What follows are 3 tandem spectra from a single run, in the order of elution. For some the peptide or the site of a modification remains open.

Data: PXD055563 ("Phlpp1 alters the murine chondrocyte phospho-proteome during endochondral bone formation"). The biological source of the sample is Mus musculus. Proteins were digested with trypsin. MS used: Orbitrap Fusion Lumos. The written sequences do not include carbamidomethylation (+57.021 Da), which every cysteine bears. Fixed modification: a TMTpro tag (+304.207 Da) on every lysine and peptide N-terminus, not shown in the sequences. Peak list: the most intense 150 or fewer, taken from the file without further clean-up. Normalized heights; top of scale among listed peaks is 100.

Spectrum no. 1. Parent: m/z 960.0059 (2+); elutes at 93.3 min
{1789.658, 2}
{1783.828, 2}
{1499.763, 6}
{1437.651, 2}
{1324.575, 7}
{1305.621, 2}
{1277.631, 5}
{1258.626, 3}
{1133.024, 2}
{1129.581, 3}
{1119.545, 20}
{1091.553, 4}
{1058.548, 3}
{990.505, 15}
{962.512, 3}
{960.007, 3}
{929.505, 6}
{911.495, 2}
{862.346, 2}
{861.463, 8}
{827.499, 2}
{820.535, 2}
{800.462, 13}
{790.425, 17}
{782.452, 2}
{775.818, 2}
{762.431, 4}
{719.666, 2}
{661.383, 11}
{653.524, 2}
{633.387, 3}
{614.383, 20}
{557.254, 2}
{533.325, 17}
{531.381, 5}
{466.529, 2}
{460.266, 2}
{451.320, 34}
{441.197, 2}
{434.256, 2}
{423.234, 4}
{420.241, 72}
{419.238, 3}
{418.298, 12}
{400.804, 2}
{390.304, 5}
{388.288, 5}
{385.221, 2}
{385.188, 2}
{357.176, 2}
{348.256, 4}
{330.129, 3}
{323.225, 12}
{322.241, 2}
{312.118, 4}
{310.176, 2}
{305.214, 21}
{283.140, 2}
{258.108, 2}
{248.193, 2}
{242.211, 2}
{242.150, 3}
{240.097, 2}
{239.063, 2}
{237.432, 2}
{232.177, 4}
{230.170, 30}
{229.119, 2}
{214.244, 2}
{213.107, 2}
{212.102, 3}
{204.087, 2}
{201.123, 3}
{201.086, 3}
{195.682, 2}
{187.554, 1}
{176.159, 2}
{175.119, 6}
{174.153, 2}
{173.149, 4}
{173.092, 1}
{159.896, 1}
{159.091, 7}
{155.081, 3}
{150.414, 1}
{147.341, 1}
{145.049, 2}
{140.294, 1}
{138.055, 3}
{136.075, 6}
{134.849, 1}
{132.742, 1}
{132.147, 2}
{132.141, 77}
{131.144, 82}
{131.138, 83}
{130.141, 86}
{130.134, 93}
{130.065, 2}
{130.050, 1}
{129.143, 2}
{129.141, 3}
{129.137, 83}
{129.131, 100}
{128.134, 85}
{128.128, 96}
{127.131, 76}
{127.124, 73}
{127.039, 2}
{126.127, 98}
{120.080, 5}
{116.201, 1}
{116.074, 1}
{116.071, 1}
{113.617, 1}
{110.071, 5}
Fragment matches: -
Shortlist: unassigned

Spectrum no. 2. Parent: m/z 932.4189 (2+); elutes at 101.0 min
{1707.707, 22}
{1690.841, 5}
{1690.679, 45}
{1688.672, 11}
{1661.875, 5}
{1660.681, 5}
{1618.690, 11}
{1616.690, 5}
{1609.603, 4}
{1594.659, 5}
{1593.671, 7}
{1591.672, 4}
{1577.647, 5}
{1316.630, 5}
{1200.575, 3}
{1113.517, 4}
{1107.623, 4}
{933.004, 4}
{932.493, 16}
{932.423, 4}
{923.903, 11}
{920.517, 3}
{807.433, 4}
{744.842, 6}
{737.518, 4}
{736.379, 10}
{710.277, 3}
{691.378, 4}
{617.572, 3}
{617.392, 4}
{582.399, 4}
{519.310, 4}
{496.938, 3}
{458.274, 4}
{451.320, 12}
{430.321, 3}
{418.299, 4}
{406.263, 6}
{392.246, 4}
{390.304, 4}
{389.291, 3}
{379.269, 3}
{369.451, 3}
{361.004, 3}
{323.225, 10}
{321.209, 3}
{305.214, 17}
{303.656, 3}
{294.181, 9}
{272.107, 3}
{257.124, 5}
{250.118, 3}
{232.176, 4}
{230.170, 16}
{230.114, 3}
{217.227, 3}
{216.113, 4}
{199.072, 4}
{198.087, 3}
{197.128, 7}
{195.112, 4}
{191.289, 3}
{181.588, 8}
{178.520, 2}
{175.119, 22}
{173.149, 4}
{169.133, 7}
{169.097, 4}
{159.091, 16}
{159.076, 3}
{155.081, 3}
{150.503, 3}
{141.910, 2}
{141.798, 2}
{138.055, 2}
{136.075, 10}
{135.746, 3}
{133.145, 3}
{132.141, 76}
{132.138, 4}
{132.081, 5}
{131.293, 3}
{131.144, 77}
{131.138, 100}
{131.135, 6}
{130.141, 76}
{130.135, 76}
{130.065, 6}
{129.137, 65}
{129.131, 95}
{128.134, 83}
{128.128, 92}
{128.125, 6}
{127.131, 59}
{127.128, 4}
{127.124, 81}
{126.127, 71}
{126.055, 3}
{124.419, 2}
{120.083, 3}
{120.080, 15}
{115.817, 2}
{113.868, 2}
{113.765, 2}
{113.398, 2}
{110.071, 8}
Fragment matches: -
Shortlist: no confident match

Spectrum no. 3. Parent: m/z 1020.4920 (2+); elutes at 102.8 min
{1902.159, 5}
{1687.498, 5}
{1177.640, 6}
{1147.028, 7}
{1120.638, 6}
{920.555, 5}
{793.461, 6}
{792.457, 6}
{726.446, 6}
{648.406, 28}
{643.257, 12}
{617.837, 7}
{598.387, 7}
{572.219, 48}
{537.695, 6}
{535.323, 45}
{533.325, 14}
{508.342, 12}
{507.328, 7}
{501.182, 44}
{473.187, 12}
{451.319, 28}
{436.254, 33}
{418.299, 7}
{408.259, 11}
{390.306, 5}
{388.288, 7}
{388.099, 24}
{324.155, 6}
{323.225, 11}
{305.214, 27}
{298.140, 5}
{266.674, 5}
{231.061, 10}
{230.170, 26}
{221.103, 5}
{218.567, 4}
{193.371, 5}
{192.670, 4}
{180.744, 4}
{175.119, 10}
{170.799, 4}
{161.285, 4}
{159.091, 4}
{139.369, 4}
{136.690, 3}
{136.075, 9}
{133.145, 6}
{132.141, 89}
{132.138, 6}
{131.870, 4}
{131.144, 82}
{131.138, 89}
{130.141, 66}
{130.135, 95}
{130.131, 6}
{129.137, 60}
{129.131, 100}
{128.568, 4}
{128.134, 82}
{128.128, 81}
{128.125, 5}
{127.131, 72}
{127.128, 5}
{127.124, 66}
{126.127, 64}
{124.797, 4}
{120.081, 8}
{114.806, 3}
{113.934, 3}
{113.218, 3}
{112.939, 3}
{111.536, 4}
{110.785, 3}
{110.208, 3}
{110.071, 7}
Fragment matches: -
Shortlist: unassigned